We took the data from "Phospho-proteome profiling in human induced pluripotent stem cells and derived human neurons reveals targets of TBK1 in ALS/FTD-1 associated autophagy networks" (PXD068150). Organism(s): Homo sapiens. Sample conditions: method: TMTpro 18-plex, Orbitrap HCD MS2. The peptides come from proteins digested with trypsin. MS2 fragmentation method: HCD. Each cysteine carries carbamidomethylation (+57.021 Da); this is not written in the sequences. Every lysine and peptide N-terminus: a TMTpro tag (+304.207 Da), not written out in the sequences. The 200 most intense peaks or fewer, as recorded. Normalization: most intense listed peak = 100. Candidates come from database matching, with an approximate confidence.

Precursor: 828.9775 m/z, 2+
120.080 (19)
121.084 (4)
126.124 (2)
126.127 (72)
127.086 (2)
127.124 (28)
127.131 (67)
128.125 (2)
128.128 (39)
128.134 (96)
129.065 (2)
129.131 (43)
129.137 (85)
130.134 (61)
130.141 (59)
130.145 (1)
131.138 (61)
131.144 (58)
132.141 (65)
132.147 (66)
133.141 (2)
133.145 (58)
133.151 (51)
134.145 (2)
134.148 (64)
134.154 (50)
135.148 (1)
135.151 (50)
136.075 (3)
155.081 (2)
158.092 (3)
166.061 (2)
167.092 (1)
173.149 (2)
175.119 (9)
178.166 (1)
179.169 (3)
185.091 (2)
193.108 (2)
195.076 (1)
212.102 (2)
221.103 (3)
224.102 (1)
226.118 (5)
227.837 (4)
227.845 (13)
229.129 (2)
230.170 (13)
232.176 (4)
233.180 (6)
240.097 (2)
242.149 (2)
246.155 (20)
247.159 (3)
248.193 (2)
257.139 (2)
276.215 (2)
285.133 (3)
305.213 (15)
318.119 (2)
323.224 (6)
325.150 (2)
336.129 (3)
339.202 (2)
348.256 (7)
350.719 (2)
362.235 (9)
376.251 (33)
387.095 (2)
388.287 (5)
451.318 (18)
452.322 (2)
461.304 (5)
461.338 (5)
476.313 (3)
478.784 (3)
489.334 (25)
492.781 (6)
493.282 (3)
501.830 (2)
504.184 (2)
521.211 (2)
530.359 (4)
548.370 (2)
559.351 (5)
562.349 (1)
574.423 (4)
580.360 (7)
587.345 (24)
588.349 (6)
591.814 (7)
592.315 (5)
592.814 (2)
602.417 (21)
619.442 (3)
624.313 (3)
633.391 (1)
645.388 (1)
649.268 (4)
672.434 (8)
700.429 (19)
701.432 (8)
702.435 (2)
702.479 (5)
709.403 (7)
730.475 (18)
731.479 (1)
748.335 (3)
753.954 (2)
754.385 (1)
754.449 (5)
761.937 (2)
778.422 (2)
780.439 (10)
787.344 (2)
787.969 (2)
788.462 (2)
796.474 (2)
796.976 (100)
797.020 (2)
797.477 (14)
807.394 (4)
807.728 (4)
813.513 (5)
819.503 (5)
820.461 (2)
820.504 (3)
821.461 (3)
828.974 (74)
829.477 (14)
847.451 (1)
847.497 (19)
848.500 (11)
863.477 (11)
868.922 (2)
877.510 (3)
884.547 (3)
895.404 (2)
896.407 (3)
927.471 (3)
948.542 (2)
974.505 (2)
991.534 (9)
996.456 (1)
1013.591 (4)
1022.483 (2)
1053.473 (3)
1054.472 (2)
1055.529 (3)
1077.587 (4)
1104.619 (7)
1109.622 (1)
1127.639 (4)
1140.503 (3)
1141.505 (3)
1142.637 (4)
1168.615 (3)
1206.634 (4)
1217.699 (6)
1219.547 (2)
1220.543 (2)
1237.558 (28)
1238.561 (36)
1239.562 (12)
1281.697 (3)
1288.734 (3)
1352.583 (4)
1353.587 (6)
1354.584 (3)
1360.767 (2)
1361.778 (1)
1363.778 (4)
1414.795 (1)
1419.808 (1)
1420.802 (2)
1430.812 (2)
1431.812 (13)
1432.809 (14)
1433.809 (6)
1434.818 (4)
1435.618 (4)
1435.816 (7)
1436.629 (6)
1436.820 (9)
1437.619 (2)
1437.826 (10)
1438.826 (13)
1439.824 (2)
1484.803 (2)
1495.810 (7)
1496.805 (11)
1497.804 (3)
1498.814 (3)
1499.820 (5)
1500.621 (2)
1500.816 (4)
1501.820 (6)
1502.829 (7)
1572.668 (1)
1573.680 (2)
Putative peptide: ALLQM[+15.9949]AEEK
ID confidence: secure
Calculated mass: 1655.9413 Da | Error: -0.5 ppm | Bonds covered: 8 of 8 | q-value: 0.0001
Assigned peaks: reporter ion at 126.124, reporter ion at 126.127, reporter ion at 127.124, reporter ion at 127.131, reporter ion at 128.125, reporter ion at 128.128, reporter ion at 128.134, reporter ion at 129.131, reporter ion at 129.137, reporter ion at 130.134, reporter ion at 130.141, reporter ion at 130.145, reporter ion at 131.138, reporter ion at 131.144, reporter ion at 132.141, reporter ion at 132.147, reporter ion at 133.141, reporter ion at 133.145, reporter ion at 133.151, reporter ion at 134.145, reporter ion at 134.148, reporter ion at 134.154, reporter ion at 135.148, reporter ion at 135.151, whole tag at 305.213, a1 at 348.256, b1 at 376.251, y1 at 451.318, y1 M+1 at 452.322, a2 at 461.338, b2 at 489.334, y2-H2O at 562.349, a3 at 574.423, y2 at 580.360, b3 at 602.417, a4 at 702.479, y3 at 709.403, b4 at 730.475, b4 M+1 at 731.479, y4 at 780.439, precursor-CH4SO^2+ at 796.976, precursor-CH4SO^2+ M+1 at 797.477, b5-CH4SO at 813.513, precursor-NH3^2+ at 820.461, precursor^2+ at 828.974, precursor^2+ M+1 at 829.477, y5-CH4SO at 863.477, b5 at 877.510, b6-CH4SO at 884.547, y5 at 927.471, b6 at 948.542, y6-CH4SO at 991.534, b7-CH4SO at 1013.591, y6 at 1055.529, b7 at 1077.587, y7-CH4SO at 1104.619, b8-CH4SO at 1142.637, y7 at 1168.615, b8 at 1206.634, y8-CH4SO at 1217.699, y8 at 1281.697
Further peaks fit a co-eluting peptide: GPQLFHM[+15.9949]DPSGTFVQCDAR/3 at m/z 828.40, with y1 at 175.119, y2 at 246.155, y4 at 521.211, b3 at 587.345, y5 at 649.268, b4 at 700.429, y6 at 748.335, b5 at 847.497, y7 at 895.404, y8 at 996.456, y9 at 1053.473, y10 at 1140.503, y11 at 1237.558, y12 at 1352.583